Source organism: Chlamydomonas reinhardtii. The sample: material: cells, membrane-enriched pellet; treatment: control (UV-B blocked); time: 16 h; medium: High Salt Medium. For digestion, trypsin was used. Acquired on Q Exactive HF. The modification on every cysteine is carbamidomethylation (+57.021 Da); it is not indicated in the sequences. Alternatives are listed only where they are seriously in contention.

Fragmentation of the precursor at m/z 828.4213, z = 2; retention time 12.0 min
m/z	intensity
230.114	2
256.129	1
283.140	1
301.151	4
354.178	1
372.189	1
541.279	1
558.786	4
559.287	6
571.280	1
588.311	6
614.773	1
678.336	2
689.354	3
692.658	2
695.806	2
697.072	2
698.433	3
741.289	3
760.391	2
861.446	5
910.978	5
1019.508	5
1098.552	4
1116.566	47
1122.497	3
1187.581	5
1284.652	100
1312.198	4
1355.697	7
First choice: SAAAAPAPGTTATPGTTGR
P(correct): 99%
Calculated mass: 1654.8275 Da | Precursor mass error: +0.4 ppm | Bonds covered: 10 of 18 | Protein's organism: Chlamydomonas reinhardtii | Observed mass: 1654.828 Da | Order not shown by the fragments: S1-A3, G9-T10, P14-R19
Assignments: b3 230.114 | int PGT 256.129 | b4-H2O 283.140 | b4 301.151 | b5-H2O 354.178 | b5 372.189 | y12++ 558.786 | y6-NH3 571.280 | y6 588.311 | y7 689.354 | y8 760.391 | y9 861.446 | y11 1019.508 | y12-H2O 1098.552 | y12 1116.566 | y13 1187.581 | y14 1284.652 | y15 1355.697